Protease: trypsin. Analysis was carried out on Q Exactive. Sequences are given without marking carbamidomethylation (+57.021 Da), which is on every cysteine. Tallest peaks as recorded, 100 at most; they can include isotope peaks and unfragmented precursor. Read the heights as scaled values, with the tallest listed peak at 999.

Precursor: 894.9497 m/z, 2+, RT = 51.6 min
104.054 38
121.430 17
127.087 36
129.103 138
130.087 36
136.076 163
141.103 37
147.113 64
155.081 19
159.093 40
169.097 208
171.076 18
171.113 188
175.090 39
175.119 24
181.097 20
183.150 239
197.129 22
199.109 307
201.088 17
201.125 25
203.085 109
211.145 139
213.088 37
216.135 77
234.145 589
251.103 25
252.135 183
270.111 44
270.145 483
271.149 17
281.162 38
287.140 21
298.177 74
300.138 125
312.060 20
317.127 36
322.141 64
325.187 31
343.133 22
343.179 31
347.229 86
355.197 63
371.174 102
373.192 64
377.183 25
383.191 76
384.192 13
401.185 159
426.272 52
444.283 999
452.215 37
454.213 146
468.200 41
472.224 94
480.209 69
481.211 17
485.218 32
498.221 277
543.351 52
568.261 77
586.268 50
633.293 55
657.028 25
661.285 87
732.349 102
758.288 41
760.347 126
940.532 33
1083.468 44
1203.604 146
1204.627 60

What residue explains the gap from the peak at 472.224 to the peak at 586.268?
Subtraction gives 114.044, which matches the residue mass of asparagine (N) (114.043).

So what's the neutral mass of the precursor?
The value is 1787.885 Da, the product of (m/z − 1.00728) and 2.

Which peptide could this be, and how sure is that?
TPAMANPDGIDYVPISK [99%]

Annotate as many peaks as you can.
444.283 y4; 234.145 y2; 270.145 b3; 199.109 b2; 498.221 internal PDGID; 183.150 internal PI-CO; 169.097 internal PA; 171.113 a2; 252.135 b3-H2O; 136.076 imm Y; 401.185 b4; 454.213 b5-H2O; 211.145 internal PI; 129.103 y1-H2O; 300.138 internal PAM; 203.085 internal AM; 371.174 internal PAMA; 472.224 b5; 661.285 internal PDGIDY; 347.229 y3; 568.261 b6-H2O; 216.135 y2-H2O; 383.191 internal PDGI; 298.177 internal PIS; 373.192 a4; 147.113 y1; 543.351 y5; 426.272 y4-H2O; 586.268 b6; 270.111 internal PDG; 175.090 internal AM-CO; 104.054 imm M; 141.103 internal PA-CO; 213.088 internal PD; 130.087 y1-NH3; 317.127 internal MAN; 485.218 internal PAMAN; 201.125 internal IS; 197.129 internal VP; 181.097 b2-H2O; 271.149 b3+i; 384.192 internal PDGI+i

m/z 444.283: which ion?
The signal at m/z 444.283 corresponds to y4, namely the last 4 residues (PISK), charge 1+.

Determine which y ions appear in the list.
y1, y2, y3, y4 and y5.

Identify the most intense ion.
m/z 444.283 is labelled y4, which refers to the last 4 residues (PISK), charge 1+.